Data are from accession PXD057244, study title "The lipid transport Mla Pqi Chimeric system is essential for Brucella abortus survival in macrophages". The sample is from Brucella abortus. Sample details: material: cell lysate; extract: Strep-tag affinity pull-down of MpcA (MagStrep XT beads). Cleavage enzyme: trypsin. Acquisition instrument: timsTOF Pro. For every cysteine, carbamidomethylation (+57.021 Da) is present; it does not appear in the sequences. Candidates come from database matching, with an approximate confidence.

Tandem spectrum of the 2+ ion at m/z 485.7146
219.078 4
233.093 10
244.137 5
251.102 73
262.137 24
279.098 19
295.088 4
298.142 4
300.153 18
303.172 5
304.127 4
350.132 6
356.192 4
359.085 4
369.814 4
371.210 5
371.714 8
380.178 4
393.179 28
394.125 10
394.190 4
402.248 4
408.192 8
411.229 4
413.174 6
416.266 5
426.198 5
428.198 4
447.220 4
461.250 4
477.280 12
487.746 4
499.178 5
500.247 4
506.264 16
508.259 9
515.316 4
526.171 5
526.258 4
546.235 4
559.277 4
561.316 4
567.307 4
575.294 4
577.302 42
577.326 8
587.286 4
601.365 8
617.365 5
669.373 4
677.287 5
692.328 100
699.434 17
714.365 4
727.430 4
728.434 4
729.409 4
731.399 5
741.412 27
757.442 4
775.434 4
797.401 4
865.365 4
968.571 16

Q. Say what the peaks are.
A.
y2: 262.137
y3: 393.179
y4: 506.264
y5: 577.302
y6: 692.328
y7 2+: 428.198
b2: 279.098
b3: 394.125
a2: 251.102
int. DAL: 300.153
int. YDA: 350.132

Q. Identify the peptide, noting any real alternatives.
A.
- DYDALMDK - almost certain

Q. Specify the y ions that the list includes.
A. y2, y3, y4, y5, y6 and y7.

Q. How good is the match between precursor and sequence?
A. The error is +3.4 ppm relative to the theoretical m/z of 485.7130.